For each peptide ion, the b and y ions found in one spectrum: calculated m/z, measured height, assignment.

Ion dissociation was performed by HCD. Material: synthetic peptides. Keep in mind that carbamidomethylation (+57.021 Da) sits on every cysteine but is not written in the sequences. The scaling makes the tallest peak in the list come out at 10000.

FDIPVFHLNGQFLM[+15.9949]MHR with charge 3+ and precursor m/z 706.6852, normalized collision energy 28
'1262.613','532' = y10;'1149.529','745' = y9;
'1035.486','425' = y8;'985.990','532' = y16^2;
'978.465','425' = y7;'928.477','1064' = y15^2;
'871.935','10000' = y14^2;'850.406','745' = y6;
'823.408','851' = y13^2;'773.874','1383' = y12^2;
'703.338','851' = y5;'700.340','1064' = y11^2;
'631.810','106' = y10^2;'590.254','638' = y4;
'572.308','213' = b5;'443.218','425' = y3;
'425.707','106' = y6^2;'376.187','851' = b3;
'352.173','106' = y5^2;'312.178','319' = y2;
'263.103','4363' = b2;'175.119','958' = y1

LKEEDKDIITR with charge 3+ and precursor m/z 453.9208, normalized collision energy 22
'860.484','100' = y7;'858.420','300' = b7;
'743.393','400' = b6;'623.836','3701' = y10^2;
'617.362','1700' = y5;'615.298','800' = b5;
'559.788','10000' = y9^2;'542.798','300' = b9^2;
'502.335','1500' = y4;'500.271','500' = b4;
'495.267','500' = y8^2;'486.256','1700' = b8^2;
'430.745','1600' = y7^2;'429.714','2000' = b7^2;
'389.251','2800' = y3;'373.232','800' = y6^2;
'372.200','600' = b6^2;'371.229','300' = b3;
'309.184','100' = y5^2;'276.167','700' = y2;
'251.671','200' = y4^2;'242.186','1300' = b2;
'175.119','200' = y1

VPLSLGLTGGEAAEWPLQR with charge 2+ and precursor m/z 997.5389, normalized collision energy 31
'1797.949','1700' = y17;'1684.865','3101' = y16;
'1597.833','2600' = y15;'1484.749','9600' = y14;
'1427.728','3401' = y13;'1314.644','10000' = y12;
'1213.596','8501' = y11;'1156.575','2600' = y10;
'1099.553','1000' = y9;'970.510','3101' = y8;
'948.005','2000' = y18^2;'899.473','1899' = y7;
'828.436','1500' = y6;'781.482','500' = b8;
'699.394','5000' = y5;'680.434','800' = b7;
'567.350','1700' = b6;'513.314','7202' = y4;
'510.329','700' = b5;'397.245','2900' = b4;
'310.213','1700' = b3;'303.178','500' = y2;
'197.128','4600' = b2;'175.119','2600' = y1

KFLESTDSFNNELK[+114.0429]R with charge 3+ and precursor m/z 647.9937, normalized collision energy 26
'1169.547','2400' = b10;'1055.504','5400' = b9;
'1034.538','1801' = y7;'908.436','10000' = b8;
'907.439','2300' = y14^2;'887.469','7798' = y6;
'833.905','2500' = y13^2;'821.404','5698' = b7;
'773.426','9399' = y5;'712.842','1899' = y11^2;
'706.820','3000' = b12^2;'706.377','1300' = b6;
'659.383','6699' = y4;'605.329','1600' = b5;
'585.277','800' = b10^2;'530.341','9199' = y3;
'518.297','2900' = b4;'517.773','1000' = y7^2;
'454.722','1200' = b8^2;'444.238','2800' = y6^2;
'417.257','4800' = y2;'389.255','1600' = b3;
'387.217','2000' = y5^2;'276.171','700' = b2;
'175.119','4299' = y1

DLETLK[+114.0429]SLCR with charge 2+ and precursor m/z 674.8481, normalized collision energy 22
'1174.577','1100' = b9;'1120.578','2300' = y8;
'1014.547','1600' = b8;'991.535','6899' = y7;
'901.463','700' = b7;'890.488','3899' = y6;
'814.430','3899' = b6;'777.404','10000' = y5;
'617.335','1400' = y9^2;'572.293','2600' = b5;
'560.793','6899' = y8^2;'535.266','9102' = y4;
'496.271','3201' = y7^2;'459.209','2800' = b4;
'448.234','1700' = y3;'445.747','400' = y6^2;
'389.205','300' = y5^2;'358.161','2800' = b3;
'335.150','3501' = y2;'229.118','3201' = b2;
'175.119','1801' = y1

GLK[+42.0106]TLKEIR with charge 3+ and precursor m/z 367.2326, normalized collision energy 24
'759.472','400' = y6;'658.425','600' = y5;
'545.341','600' = y4;'521.835','300' = y8^2;
'465.293','10000' = y7^2;'417.246','700' = y3;
'380.240','700' = y6^2;'341.218','200' = b3;
'329.716','100' = y5^2;'288.203','1000' = y2;
'273.174','200' = y4^2;'175.119','200' = y1;
'171.113','400' = b2

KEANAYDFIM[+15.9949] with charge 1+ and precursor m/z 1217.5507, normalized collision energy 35
'1052.505','4199' = b9;'939.421','5698' = b8;
'792.352','10000' = b7;'775.333','2200' = y6;
'704.296','400' = y5;'677.325','6602' = b6;
'541.233','500' = y4;'514.262','5098' = b5;
'443.225','2200' = b4;'426.206','5400' = y3;
'329.182','2700' = b3;'279.137','3201' = y2;
'258.145','1400' = b2;'166.053','2700' = y1

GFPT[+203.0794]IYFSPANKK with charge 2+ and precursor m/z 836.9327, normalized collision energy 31
'1067.588','3201' = y9;'954.504','10000' = y8;
'791.441','5200' = y7;'734.888','300' = y11^2;
'644.373','5298' = y6;'557.341','6699' = y5;
'534.298','1100' = y9^2;'460.288','300' = y4;
'389.251','600' = y3;'302.150','500' = b3;
'275.208','500' = y2;'147.113','400' = y1

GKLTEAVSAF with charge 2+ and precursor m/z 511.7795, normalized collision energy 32
'857.473','700' = b9;'786.436','1000' = b8;
'699.404','1200' = b7;'600.335','1700' = b6;
'529.298','600' = b5;'400.255','300' = b4;
'393.721','100' = b8^2;'324.155','400' = y3;
'299.208','300' = b3;'237.123','2000' = y2;
'186.124','700' = b2;'166.086','10000' = y1

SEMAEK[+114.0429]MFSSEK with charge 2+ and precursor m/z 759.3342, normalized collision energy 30
'1301.586','3000' = y10;'1170.546','7900' = y9;
'1155.481','500' = b9;'1099.509','6001' = y8;
'1068.449','500' = b8;'970.466','5298' = y7;
'921.380','600' = b7;'790.340','800' = b6;
'728.328','6201' = y6;'715.818','300' = y11^2;
'651.297','5801' = y10^2;'597.288','4500' = y5;
'585.777','2300' = y9^2;'550.258','700' = y8^2;
'548.202','700' = b5;'485.737','700' = y7^2;
'450.219','3899' = y4;'419.159','1600' = b4;
'363.187','2100' = y3;'348.122','4299' = b3;
'276.155','700' = y2;'217.082','10000' = b2;
'147.113','1400' = y1